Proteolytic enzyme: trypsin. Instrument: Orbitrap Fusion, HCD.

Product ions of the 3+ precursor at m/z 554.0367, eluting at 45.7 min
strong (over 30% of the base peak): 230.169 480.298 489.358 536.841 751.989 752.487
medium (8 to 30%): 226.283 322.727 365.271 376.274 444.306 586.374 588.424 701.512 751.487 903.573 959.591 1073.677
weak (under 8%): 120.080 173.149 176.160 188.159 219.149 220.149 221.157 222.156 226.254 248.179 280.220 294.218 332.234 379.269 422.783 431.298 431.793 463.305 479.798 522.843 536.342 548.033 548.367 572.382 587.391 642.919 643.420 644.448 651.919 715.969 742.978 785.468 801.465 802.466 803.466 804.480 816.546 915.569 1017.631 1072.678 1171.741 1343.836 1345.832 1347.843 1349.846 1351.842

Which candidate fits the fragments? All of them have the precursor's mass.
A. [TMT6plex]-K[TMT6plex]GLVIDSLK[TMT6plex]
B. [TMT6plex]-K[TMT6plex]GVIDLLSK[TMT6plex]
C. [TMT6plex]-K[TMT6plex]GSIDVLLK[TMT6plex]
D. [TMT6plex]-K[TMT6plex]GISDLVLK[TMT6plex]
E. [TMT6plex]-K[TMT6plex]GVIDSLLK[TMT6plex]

D, sequence [TMT6plex]-K[TMT6plex]GISDLVLK[TMT6plex].

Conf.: 99%
Fragment ions:
230.17  cleaved tag
294.22  b1++
322.73  b2++
376.27  y1
379.27  b3++
422.78  b4++
480.30  b5++
489.36  y2
536.84  b6++
548.03  parent-H2O+++
548.37  parent-NH3+++
586.37  b7++
588.42  y3
642.92  b8++
643.42  b8++ isotope
644.45  b2
701.51  y4
816.55  y5
903.57  y6
959.59  b5
1072.68  b6
1073.68  y8
1171.74  b7